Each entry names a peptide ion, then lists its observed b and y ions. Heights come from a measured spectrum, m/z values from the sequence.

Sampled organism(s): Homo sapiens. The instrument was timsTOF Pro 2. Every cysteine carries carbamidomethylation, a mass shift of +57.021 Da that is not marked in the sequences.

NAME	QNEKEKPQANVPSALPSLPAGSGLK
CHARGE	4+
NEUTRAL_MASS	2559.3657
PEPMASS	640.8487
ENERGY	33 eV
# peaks
243.109 -- 36 <b2> | 404.250 -- 41 <y4> | 461.272 -- 32 <y5> |
463.769 -- 61 <y10++> | 532.309 -- 81 <y6> | 629.362 -- 100 <y7> |
682.352 -- 59 <b12++> | 725.868 -- 50 <b13++> | 742.446 -- 24 <y8> |
761.386 -- 47 <b14++> | 817.928 -- 17 <b15++> | 829.478 -- 50 <y9> |
926.531 -- 34 <y10> | 1039.615 -- 24 <y11> | 1167.575 -- 16 <b10>
END

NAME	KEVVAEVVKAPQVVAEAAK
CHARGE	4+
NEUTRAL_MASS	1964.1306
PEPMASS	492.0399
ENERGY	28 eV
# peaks
289.187 -- 36 <y3> | 357.213 -- 16 <b3> | 408.235 -- 10 <y8++> |
456.282 -- 11 <b4> | 456.761 -- 20 <y9++> | 489.267 -- 100 <y5> |
491.800 -- 26 <b9++> | 492.280 -- 39 <y10++> | 527.319 -- 86 <b5> |
556.327 -- 23 <y11++> | 575.845 -- 22 <b11++> | 588.335 -- 23 <y6> |
639.874 -- 15 <b12++> | 655.396 -- 32 <y13++> | 656.361 -- 21 <b6> |
687.404 -- 16 <y7> | 689.409 -- 33 <b13++> | 755.430 -- 29 <b7> |
755.435 -- 45 <y15++> | 854.498 -- 19 <b8> | 854.504 -- 14 <y17++> |
912.515 -- 28 <y9> | 982.593 -- 11 <b9> | 983.552 -- 15 <y10> |
1053.630 -- 14 <b10> | 1111.647 -- 19 <y11> | 1210.715 -- 14 <y12>
END

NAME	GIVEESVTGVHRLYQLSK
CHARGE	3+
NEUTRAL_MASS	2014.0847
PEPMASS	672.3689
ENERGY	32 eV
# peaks
234.145 -- 33 <y2> | 270.181 -- 63 <b3> | 347.229 -- 41 <y3> |
399.224 -- 92 <b4> | 475.287 -- 55 <y4> | 522.801 -- 36 <y8++> |
528.266 -- 33 <b5> | 600.846 -- 39 <y10++> | 615.298 -- 46 <b6> |
638.351 -- 42 <y5> | 651.370 -- 36 <y11++> | 700.904 -- 47 <y12++> |
744.420 -- 77 <y13++> | 808.941 -- 100 <y14++> | 873.463 -- 95 <y15++> |
907.536 -- 17 <y7> | 922.997 -- 72 <y16++> | 1044.595 -- 25 <y8> |
1108.563 -- 22 <b11> | 1200.685 -- 25 <y10>
END

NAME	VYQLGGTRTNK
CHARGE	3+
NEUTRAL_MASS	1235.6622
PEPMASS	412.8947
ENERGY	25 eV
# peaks
362.203 -- 55 <y3> | 391.198 -- 100 <b3> | 423.743 -- 34 <y8++> |
518.305 -- 79 <y4> | 561.303 -- 95 <b5> | 569.304 -- 62 <y10++> |
619.352 -- 69 <y5> | 676.374 -- 100 <y6> | 733.395 -- 70 <y7> |
846.479 -- 78 <y8> | 974.538 -- 55 <y9>
END

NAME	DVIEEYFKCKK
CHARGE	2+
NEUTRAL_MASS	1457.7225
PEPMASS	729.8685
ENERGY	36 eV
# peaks
275.208 -- 53 <y2> | 328.187 -- 59 <b3> | 435.238 -- 63 <y3> |
457.229 -- 54 <b4> | 563.333 -- 100 <y4> | 586.272 -- 71 <b5> |
710.402 -- 48 <y5> | 873.465 -- 41 <y6> | 896.404 -- 77 <b7> |
1002.508 -- 59 <y7> | 1131.550 -- 9 <y8> | 1184.529 -- 45 <b9> |
1244.634 -- 13 <y9> | 1343.703 -- 31 <y10>
END

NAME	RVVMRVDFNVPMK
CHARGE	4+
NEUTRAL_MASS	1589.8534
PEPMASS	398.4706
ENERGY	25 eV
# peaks
278.153 -- 61 <y2> | 355.245 -- 57 <b3> | 375.206 -- 33 <y3> |
428.745 -- 81 <b7++> | 486.286 -- 55 <b4> | 502.279 -- 66 <b8++> |
559.300 -- 100 <b9++>
END

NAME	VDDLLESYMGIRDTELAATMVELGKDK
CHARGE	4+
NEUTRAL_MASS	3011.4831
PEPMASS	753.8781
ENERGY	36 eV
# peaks
330.130 -- 42 <b3> | 443.214 -- 66 <b4> | 460.250 -- 100 <y8++> |
556.298 -- 34 <b5> | 581.810 -- 65 <y11++> | 689.383 -- 46 <y6> |
753.398 -- 50 <y14++> | 754.359 -- 73 <b13++> | 919.492 -- 51 <y8> |
945.504 -- 32 <y17++> | 1020.539 -- 32 <y9> | 1039.535 -- 40 <y19++> |
1121.066 -- 54 <y20++> | 1162.614 -- 14 <y11> | 1164.582 -- 66 <y21++>
END